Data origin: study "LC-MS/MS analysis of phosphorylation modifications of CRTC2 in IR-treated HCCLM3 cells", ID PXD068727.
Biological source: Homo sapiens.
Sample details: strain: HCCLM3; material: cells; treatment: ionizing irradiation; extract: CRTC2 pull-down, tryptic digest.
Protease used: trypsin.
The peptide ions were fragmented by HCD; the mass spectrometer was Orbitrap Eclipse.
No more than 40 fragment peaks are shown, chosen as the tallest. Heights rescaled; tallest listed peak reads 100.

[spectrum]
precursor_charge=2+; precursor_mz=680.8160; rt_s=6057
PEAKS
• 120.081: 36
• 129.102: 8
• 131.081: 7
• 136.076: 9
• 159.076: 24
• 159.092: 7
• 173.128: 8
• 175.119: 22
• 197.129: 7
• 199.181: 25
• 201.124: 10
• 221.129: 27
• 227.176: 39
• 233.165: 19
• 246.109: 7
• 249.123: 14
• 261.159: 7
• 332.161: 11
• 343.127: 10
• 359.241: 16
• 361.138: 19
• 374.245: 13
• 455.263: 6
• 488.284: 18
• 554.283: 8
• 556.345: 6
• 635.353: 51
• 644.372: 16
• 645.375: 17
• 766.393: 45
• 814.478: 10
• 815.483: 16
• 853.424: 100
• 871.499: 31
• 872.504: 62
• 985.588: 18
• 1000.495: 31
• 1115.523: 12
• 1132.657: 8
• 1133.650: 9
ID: TGSDFSMFEALR, probability 99%
PTMs: none
Molecular formula: C59H89N15O20S
Calculated monoisotopic mass: 1359.6129 Da
Mass error: +3.3 ppm
Share of listed intensity explained: 49%
Bonds covered: 9 of 11
Precursor neutral mass: 1359.617 Da
Order not fixed by the main ion series: T1-G2, A10-L11
Marked peaks:
  853.424 y7
  635.353 y5
  766.393 y6
  120.081 Imm-F
  1000.495 y8
  159.076 b2
  175.119 y1
  361.138 b4
  488.284 y4
  359.241 y3
  1115.523 y9
  343.127 b4-H2O
  131.081 a2
  246.109 b3
Probably mixed in: ILFIGGITAPTVR, charge 2, m/z 679.41; its peaks: b2 227.176, b3 374.245, y6 644.372, y8 814.478, y9 871.499